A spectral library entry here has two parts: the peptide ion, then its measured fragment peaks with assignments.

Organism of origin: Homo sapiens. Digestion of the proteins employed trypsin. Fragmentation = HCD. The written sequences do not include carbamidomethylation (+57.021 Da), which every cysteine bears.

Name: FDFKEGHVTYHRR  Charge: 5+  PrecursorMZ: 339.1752
110.07   95 "imm(H)"
112.09   24 "imm(R-NH3)"
120.08   999 "imm(F)"
129.10   215
130.09   16
136.08   83 "imm(Y)"
158.09   18 "y1-NH3"
167.09   16 "internal GH-CO"
173.13   23 "internal VT-CO"
175.09   31
175.12   241 "y1"
178.06   19
195.09   57 "internal GH"
199.18   47
201.13   17 "internal VT"
213.13   18
217.10   60
227.18   47
234.65   24 "y3²⁺"
235.11   163 "a2"
237.13   25
240.14   22
244.17   49
262.13   17
263.10   94 "b2"
276.17   18 "internal FK"
278.13   21
286.16   18
294.17   24 "internal HR"
306.12   48 "internal EGH-H2O"
316.18   44 "y4²⁺"
323.51   33 "y7³⁺"
324.13   32 "internal EGH"
345.23   18
358.19   42
358.45   23
366.70   116 "y5²⁺"
377.20   25
379.53   48
387.21   19
407.23   19 "y6-H2O²⁺"
408.25   21
416.23   147 "y6²⁺"
422.56   25
424.23   29
428.23   29 "y10³⁺"
442.25   25
451.26   46 "y3-NH3"
452.23   30
458.27   25
459.27   49
484.77   17 "y7²⁺"
504.77   19
513.28   71 "y8²⁺"
558.28   26 "internal TYHR"
569.30   21
571.31   22
576.30   18
577.80   62 "y9²⁺"
599.30   17
614.33   18
657.36   17
675.37   20
715.37   29
Posterior probability: 99%

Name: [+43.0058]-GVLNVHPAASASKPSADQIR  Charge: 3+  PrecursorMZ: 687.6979
157.10   593 "internal PS-CO"
175.12   61 "y1"
185.09   172 "internal PS"
194.62   51
200.10   298 "b2"
216.13   142 "internal SK"
240.10   54
254.15   40
313.19   187 "b3"
314.15   52
331.20   106
353.22   52
355.07   34
357.07   36
359.03   41
361.03   61
393.71   342 "y7²⁺"
409.22   56 "b4-H2O"
416.26   41 "y3"
427.23   54 "b4"
431.09   122
432.09   136
457.76   45 "y8²⁺"
463.14   55
512.94   48
526.30   52 "b5"
621.33   124 "y18³⁺"
633.95   36
644.27   193
645.26   38
663.36   65 "b6"
673.36   123
673.69   206
677.83   41
678.86   38
682.03   49
682.69   49
689.36   58 "y6"
699.87   362 "y14²⁺"
700.37   368 "y14²⁺ iso1"
751.37   44
759.40   169 "y15-H2O²⁺"
768.40   411 "y15²⁺"
786.41   999 "y7"
804.43   117
809.85   39
817.93   105 "y16²⁺"
823.43   41
838.36   46
874.95   305 "y17²⁺"
881.38   408
884.32   42
893.34   54
903.49   47
906.34   43
922.39   52
931.50   139 "y18²⁺"
974.45   63
990.53   147
1021.46   46
1147.59   107 "b12"
1190.51   350
1398.73   46 "y14"
1776.33   36
Posterior probability: 99%